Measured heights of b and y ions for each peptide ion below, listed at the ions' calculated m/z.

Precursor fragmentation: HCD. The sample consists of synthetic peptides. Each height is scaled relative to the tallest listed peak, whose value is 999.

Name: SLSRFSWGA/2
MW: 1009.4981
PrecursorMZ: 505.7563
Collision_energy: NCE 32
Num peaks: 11
147.076 470 y2
201.123 134 b2
333.156 48 y3
444.257 96 b4
591.325 83 b5
678.357 351 b6
723.357 60 y6
810.389 999 y7
864.436 415 b7
921.458 186 b8
923.473 41 y8

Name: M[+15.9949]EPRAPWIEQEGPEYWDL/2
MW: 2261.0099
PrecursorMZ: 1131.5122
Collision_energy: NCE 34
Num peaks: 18
277.085 190 b2
433.208 183 y3
530.239 361 b4
563.771 168 b9^2
601.276 438 b5
627.800 82 b10^2
720.832 155 b12^2
822.367 216 y6
879.388 111 y7
884.408 585 b7
997.492 999 b8
1008.451 93 b16^2
1126.535 859 b9
1254.594 476 b10
1383.636 901 b11
1440.658 645 b12
1666.753 243 b14
1829.816 106 b15

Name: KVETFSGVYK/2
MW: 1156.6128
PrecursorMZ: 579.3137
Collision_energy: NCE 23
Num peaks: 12
147.113 143 y1
228.171 153 b2
310.176 185 y2
357.213 81 b3
553.298 68 y5
700.366 85 y6
749.383 46 b7
801.414 287 y7
848.451 229 b8
930.457 999 y8
1011.515 218 b9
1029.525 879 y9